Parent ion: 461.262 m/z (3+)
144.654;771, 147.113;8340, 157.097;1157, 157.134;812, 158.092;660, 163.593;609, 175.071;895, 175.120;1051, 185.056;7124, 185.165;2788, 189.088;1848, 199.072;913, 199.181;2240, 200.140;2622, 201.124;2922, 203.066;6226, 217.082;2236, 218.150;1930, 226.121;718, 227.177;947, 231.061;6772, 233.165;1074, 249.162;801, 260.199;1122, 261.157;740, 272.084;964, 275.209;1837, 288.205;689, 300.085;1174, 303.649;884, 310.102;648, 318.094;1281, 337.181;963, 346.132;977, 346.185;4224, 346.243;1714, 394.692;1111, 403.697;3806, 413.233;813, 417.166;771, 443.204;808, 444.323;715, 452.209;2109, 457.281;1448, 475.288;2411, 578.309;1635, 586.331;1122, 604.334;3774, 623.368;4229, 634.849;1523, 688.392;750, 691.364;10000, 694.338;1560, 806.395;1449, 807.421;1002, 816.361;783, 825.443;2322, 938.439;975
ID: ILSDKHEDIIAK
Reliability: 0.99
Other candidates: -
Formula: C61H104N16O20
Theoretical neutral mass: 1380.7613 Da
Backbone bonds with an ion: 7 of 11
Assignments: y1 (147.113) | a2 (199.181) | y2-H2O (200.140) | y2-NH3 (201.124) | y2 (218.150) | b2 (227.177) | y7 2+ (413.233) | y4 (444.323) | y10 2+ (578.309) | y11 2+ (634.849) | y6 (688.392) | b7-NH3 (806.395) | y7-H2O (807.421) | y7 (825.443)

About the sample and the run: Sample details: organism: Plasmodium falciparum; strain: NF54; extract: streptavidin pull-down of biotinylated proteins; method: nanoLC-MS/MS Orbitrap Exploris 480 DDA positive mode. Protease: trypsin. Fragmentation: HCD.